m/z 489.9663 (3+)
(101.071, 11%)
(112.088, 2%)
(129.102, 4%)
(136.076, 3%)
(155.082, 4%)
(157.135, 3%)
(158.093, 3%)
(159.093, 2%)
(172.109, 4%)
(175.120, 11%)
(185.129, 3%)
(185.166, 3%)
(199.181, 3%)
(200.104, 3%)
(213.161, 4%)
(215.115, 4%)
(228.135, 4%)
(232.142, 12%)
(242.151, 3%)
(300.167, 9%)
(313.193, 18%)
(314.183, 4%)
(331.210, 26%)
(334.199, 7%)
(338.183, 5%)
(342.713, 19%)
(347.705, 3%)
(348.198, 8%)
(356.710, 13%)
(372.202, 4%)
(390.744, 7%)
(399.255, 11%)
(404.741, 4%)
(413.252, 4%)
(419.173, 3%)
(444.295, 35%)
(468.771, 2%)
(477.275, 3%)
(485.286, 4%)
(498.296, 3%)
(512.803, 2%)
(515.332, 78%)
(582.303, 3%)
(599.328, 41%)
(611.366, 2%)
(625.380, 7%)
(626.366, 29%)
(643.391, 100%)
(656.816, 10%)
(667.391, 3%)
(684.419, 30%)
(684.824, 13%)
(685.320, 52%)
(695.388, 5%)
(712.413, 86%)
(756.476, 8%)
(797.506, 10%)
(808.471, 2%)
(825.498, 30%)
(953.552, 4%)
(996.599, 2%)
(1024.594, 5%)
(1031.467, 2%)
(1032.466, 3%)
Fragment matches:
175.120	y1
232.142	y2
331.210	y3
444.295	y4
515.332	y5
643.391	y6
756.476	y7
372.202	b3
485.286	b4
599.328	b5
300.167	b5 2+
712.413	b6
356.710	b6 2+
825.498	b7
413.252	b7 2+
953.552	b8
1024.594	b9
512.803	b9 2+
158.093	y1-NH3
215.115	y2-NH3
314.183	y3-NH3
626.366	y6-NH3
582.303	b5-NH3
695.388	b6-NH3
347.705	b6-H2O 2+
348.198	b6-NH3 2+
808.471	b7-NH3
404.741	b7-NH3 2+
468.771	b8-NH3 2+
684.419	a6
797.506	a7
996.599	a9
157.135	int AL-CO
172.109	int QA-CO
185.129	int AL
185.166	int LV-CO
200.104	int QA
213.161	int LV
228.135	int LN
242.151	int LQ
101.071	Imm-Q
112.088	Imm-R-NH3
ID: TNRLNLLQALVGR, 99%
Elemental formula: C63H114N22O18; Calculated mass: 1466.8681 Da; Intensity explained: 77%; Bond coverage: 10 of 12; Protein: Glycine--tRNA ligase beta subunit (glyS, Q72AU3); Protein positions: 672-684; Species: Nitratidesulfovibrio vulgaris; Neutral mass: 1466.877 Da

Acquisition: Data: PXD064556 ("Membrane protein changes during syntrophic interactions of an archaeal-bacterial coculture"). Species in the dataset: Nitratidesulfovibrio vulgaris str. Hildenborough and Methanococcus maripaludis S2. Protease for the digest: trypsin. Data were collected with HCD fragmentation on Orbitrap Exploris 480.